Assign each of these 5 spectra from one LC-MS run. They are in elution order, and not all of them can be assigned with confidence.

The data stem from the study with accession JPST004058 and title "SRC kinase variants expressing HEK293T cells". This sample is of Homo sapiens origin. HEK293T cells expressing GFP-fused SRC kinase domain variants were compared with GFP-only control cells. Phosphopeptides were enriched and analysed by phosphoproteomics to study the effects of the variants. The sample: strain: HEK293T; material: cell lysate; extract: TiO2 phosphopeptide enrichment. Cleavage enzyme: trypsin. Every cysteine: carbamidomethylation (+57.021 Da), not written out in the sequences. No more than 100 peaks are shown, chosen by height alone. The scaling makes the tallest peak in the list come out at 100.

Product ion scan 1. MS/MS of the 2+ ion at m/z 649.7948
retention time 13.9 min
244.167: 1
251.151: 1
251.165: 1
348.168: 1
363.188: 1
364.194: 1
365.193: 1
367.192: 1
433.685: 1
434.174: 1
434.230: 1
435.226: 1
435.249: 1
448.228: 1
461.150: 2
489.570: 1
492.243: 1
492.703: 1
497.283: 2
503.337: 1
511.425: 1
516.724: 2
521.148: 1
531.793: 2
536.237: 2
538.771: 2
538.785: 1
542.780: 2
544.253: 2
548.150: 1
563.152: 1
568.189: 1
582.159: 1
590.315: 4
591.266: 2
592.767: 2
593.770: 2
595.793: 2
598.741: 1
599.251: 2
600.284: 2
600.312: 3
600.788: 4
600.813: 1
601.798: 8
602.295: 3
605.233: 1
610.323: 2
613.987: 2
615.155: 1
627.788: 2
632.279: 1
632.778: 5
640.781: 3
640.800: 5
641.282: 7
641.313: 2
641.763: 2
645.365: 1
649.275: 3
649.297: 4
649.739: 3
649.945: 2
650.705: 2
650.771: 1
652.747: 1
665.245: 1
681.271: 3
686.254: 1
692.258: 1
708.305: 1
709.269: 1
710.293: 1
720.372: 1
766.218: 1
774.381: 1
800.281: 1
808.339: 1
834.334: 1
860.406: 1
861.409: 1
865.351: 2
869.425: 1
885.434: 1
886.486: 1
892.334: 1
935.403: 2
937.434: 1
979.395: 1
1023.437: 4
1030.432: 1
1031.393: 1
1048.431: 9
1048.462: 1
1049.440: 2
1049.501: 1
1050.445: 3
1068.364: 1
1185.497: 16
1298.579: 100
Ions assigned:
y3 +SEK	363.19
y4 +A	434.23
y6 +VG	590.32
y9 +NTY(ph)	1048.43
y10 +H	1185.50
b2 +LH	251.15
b5 +NTY(ph)	709.27
b6 +V	808.34
b7 +G	865.35
b9 +AS	1023.44
y9-H2O	1030.43
y9-NH3	1031.39
b3-NH3	348.17
b4-H2O	448.23
b5-NH3	692.26
prec-H2O 2+	640.78
prec-NH3 2+	641.28
prec	1298.58
y9 13C	1049.44
Peptide call: LHNTY(ph)VGASEK, probability 0.99
Theoretical neutral mass: 1297.5704 Da
Error: +3.6 ppm
Share of listed intensity explained: 53%
Precursor neutral mass: 1297.575 Da

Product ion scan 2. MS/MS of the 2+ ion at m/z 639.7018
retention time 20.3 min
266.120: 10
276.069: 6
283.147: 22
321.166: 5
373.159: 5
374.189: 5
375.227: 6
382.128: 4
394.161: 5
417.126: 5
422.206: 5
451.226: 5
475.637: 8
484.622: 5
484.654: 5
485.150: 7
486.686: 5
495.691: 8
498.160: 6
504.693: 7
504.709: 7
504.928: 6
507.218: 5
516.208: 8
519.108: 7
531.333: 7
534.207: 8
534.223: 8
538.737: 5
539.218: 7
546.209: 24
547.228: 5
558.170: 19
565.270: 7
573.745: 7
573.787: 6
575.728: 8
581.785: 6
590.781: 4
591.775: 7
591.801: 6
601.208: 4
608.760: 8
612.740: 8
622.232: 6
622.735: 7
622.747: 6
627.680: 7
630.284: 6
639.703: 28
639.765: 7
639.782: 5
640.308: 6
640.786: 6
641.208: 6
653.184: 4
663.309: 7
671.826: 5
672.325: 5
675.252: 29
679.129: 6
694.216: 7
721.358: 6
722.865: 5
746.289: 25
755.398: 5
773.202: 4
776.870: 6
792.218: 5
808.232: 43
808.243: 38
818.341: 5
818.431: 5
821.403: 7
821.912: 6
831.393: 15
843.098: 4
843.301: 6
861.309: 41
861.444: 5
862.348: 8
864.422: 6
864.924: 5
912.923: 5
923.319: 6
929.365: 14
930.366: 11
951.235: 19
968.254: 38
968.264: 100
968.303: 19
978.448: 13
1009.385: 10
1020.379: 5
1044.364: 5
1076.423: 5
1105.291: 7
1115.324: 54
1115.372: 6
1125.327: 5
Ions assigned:
y5	808.23
y6 +C	968.26
y7 +F	1115.32
y7 2+	558.17
y6-NH3	951.24
a2	283.15
prec 2+	639.70
internal-CDY(ph)C	679.13
Peptide call: YFCDY(ph)CDR, probability 0.99
Theoretical neutral mass: 1277.3883 Da
Error: +0.6 ppm
Share of listed intensity explained: 28%
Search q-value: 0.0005
Precursor neutral mass: 1277.389 Da

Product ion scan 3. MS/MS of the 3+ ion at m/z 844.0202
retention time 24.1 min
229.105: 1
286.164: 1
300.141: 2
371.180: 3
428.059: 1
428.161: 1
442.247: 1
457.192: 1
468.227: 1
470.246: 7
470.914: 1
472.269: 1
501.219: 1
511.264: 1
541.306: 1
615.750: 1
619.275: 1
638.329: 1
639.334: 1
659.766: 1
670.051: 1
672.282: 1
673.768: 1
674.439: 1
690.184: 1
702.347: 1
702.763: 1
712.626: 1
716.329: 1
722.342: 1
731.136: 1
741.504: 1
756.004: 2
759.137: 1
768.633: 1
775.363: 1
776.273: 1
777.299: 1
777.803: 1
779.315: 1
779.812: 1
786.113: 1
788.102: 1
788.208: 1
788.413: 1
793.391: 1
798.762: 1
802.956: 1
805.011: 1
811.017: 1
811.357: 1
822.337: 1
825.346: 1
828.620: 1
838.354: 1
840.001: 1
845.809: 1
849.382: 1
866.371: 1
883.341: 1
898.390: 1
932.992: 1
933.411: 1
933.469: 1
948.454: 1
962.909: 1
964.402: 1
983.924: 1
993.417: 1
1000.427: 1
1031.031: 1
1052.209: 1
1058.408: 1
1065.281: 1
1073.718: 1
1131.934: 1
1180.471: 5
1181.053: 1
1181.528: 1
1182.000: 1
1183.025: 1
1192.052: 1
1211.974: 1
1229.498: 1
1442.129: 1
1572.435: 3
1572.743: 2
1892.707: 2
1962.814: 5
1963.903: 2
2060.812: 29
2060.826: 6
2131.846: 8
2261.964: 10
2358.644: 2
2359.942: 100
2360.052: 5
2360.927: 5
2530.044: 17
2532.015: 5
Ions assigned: none made
Peptide call: unknown
Precursor neutral mass: 2529.039 Da

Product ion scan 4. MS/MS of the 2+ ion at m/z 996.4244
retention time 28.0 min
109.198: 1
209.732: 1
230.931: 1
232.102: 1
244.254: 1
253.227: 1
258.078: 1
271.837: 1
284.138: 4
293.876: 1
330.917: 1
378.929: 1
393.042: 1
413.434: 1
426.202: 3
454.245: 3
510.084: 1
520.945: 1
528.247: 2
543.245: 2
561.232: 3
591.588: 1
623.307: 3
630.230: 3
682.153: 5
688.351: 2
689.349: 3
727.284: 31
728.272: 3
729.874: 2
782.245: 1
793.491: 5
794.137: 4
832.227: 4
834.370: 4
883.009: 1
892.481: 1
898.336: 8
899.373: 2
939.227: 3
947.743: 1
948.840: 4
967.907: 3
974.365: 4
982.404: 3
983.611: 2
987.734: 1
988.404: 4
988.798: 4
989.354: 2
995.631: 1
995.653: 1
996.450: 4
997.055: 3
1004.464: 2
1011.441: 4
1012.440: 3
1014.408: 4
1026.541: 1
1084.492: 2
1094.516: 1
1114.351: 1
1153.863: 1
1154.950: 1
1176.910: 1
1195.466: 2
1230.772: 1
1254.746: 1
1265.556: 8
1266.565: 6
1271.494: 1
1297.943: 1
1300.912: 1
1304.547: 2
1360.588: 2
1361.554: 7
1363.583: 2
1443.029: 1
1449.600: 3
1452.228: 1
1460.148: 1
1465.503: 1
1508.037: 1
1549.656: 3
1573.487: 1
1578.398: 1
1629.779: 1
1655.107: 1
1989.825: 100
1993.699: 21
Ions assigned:
y4	630.23
y5 +P	727.28
y7 +GN	898.34
y8 +I	1011.44
y11 +GYE	1360.59
b11	1094.52
b13 +GN	1265.56
b5-H2O	426.20
b9-H2O	834.37
y8 13C	1012.44
b13 13C	1266.57
Peptide call: VDSAATSGYEIGNPPDY(ph)R, probability 0.60
Precursor neutral mass: 1990.834 Da

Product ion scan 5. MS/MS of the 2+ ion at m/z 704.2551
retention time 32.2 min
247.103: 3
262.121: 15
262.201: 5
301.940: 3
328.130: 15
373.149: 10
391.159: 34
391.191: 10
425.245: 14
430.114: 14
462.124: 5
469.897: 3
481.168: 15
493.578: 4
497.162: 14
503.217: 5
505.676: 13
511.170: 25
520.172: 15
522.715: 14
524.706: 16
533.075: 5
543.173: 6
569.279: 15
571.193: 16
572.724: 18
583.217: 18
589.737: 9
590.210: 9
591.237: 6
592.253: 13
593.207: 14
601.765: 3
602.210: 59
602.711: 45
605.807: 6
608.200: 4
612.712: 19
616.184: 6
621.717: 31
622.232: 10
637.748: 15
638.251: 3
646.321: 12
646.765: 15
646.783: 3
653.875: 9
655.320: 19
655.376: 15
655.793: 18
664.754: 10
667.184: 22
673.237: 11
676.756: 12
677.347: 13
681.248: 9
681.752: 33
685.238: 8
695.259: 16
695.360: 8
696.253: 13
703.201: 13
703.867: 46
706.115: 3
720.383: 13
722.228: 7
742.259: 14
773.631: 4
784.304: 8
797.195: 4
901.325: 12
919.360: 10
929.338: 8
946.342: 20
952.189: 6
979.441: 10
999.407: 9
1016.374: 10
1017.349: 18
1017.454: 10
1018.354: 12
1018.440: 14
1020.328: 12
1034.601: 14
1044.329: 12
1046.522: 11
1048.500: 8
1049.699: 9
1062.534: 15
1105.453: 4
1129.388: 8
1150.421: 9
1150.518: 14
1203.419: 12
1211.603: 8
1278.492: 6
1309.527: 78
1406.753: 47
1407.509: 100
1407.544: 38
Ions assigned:
y7	1017.35
y9 +GE	1203.42
y9 2+	602.21
b3 +GFG	262.12
b4 +E	391.16
b8	1044.33
b9 2+ +P	571.19
b10 2+ +T	621.72
y7-H3PO4	919.36
y8-H3PO4 2+	524.71
y9-H3PO4	1105.45
y9-H2O 2+	593.21
b4-H2O	373.15
b5-H2O	616.18
b8-H3PO4	946.34
b10-H3PO4 2+	572.72
b10-H2O 2+	612.71
prec-H2O 2+	695.26
prec	1407.51
y9 2+ 13C	602.71
y7 13C	1018.35
Peptide call: GFGEY(ph)SRS(ph)PTF, probability 0.80 or GFGEY(ph)S(ph)RSPTF, probability 0.20
Positional isomers that this scan does not fully resolve.
Precursor neutral mass: 1406.496 Da